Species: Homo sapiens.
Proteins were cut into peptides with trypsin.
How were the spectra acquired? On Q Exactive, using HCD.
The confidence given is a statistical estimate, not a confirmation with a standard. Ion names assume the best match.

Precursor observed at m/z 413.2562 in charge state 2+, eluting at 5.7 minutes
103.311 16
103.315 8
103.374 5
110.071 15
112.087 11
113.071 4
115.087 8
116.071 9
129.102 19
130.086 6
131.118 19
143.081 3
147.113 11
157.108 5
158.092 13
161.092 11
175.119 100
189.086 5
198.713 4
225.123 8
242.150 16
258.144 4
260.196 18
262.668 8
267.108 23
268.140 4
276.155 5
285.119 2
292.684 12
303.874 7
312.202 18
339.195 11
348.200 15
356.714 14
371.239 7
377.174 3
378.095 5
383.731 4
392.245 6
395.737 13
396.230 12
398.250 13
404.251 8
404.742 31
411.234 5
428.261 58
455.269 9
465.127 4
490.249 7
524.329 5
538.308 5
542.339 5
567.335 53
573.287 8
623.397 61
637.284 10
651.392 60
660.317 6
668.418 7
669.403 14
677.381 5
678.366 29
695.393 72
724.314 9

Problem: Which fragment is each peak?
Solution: imm. R-NH3 (112.087) | y1-H2O+ (157.108) | y1-NH3+ (158.092) | y1+ (175.119) | b2-NH3+ (225.123) | b2+ (242.150) | y5++ (292.684) | y6-NH3++ (348.200) | y6++ (356.714) | y3+ (371.239) | b3+ (398.250) | prec-H2O++ (404.251) | prec-NH3++ (404.742) | y4-NH3+ (411.234) | y4+ (428.261) | b4+ (455.269) | y5-NH3+ (567.335) | a6+ (623.397) | b6+ (651.392) | y6-NH3+ (695.393)

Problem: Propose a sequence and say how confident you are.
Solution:
1. IQRGPVR (0.90)
2. LQRGPVR (0.10)
The sequence fits with Ile and with Leu.

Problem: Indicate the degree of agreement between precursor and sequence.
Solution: A theoretical m/z of 413.2563 puts the error at -0.3 ppm.

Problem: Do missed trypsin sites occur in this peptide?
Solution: Missed after R3; count 1.

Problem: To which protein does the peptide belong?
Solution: Small ribosomal subunit protein eS17 (RPS17, P08708), residues 61 to 67 (not unique: other genes encoding it, 1).

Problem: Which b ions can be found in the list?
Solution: b2, b3, b4 and b6.